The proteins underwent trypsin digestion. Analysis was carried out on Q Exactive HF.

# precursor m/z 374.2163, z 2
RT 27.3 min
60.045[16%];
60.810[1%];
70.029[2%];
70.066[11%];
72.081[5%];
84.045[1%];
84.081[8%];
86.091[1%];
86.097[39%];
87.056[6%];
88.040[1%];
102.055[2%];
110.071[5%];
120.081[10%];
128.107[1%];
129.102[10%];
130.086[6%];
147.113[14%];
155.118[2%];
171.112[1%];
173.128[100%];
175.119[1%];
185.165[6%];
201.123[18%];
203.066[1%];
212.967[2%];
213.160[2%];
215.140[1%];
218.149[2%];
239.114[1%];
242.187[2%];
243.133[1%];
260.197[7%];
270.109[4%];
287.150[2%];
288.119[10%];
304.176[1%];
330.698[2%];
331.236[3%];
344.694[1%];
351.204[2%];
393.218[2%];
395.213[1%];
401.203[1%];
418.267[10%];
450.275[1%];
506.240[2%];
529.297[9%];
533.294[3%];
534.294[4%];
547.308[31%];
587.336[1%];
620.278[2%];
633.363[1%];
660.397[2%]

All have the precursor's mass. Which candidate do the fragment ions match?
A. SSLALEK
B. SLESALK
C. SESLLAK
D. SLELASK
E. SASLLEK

Answer: B
In terms of matched b and y ions, the counts are 3 for A, 8 for B, 5 for C, 6 for D and 3 for E.

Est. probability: 99%
Marked peaks: a1 at 60.05, imm E-H2O at 84.05, imm K-NH3 at 84.08, imm L/I at 86.10, imm E at 102.06, y1-H2O at 129.10, y1-NH3 at 130.09, y1 at 147.11, a2 at 173.13, b2 at 201.12, LE-CO internal at 215.14, y2-H2O at 242.19, LE internal at 243.13, y2 at 260.20, ESA-H2O internal at 270.11, ESA internal at 288.12, y6^2 at 330.70, y3 at 331.24, LESA internal at 401.20, y4 at 418.27, y5-H2O at 529.30, y5 at 547.31, y6 at 660.40
Probable second peptide in the scan: FRSDNSPTHVGFK, charge 4, m/z 373.69; its peaks: b2 at 304.18, y3 at 351.20, y4 at 450.28, b4 at 506.24, b5 at 620.28